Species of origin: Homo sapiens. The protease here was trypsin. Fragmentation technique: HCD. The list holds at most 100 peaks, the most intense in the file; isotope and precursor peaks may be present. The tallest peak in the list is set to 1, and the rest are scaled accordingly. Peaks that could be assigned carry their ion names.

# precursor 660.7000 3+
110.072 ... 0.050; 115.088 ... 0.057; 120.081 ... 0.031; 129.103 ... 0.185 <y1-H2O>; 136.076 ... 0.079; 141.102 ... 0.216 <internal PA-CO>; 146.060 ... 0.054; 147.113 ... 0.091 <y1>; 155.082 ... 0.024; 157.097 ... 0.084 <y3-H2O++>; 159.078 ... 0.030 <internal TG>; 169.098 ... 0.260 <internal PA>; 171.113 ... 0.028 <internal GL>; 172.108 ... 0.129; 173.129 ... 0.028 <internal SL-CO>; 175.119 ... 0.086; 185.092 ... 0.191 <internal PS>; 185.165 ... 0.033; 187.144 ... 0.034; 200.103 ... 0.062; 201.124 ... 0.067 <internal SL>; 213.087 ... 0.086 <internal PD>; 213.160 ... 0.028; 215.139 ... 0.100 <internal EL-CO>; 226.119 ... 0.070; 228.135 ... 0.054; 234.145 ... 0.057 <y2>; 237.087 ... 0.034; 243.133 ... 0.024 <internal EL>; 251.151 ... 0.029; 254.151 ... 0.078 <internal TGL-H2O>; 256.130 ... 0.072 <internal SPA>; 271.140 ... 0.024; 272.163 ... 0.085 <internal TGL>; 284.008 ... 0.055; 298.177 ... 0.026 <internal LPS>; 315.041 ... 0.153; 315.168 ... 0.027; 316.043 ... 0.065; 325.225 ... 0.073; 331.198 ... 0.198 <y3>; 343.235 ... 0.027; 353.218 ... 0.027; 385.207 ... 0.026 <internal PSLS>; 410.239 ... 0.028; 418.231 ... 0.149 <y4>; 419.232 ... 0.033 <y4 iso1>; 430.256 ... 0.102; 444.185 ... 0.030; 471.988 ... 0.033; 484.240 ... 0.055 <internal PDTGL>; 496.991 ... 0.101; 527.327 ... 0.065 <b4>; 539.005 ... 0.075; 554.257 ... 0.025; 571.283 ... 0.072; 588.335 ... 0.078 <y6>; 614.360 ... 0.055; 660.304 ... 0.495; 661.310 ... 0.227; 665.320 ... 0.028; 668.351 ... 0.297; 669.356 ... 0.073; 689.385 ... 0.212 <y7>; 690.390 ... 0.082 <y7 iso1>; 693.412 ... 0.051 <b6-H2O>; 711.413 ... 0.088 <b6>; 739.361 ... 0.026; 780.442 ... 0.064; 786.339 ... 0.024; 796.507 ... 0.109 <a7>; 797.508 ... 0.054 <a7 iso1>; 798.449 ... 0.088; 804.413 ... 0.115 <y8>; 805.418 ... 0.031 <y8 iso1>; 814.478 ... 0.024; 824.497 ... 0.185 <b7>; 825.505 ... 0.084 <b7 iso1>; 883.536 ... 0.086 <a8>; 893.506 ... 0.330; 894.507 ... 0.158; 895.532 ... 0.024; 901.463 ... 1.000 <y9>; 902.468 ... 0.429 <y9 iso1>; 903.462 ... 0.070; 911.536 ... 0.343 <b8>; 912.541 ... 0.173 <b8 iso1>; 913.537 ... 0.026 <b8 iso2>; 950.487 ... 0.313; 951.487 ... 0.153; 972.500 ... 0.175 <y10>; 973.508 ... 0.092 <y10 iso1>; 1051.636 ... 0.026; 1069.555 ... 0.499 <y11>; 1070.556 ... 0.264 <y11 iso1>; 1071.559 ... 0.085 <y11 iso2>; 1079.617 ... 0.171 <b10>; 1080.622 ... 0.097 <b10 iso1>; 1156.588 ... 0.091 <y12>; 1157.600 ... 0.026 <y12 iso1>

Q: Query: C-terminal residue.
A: K, lysine.

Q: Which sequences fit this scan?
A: KRELPSLSPAPDTGLSPSK (high, 99%)

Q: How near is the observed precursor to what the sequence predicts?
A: Taking 660.6969 as the calculated m/z, the error equals +4.8 ppm.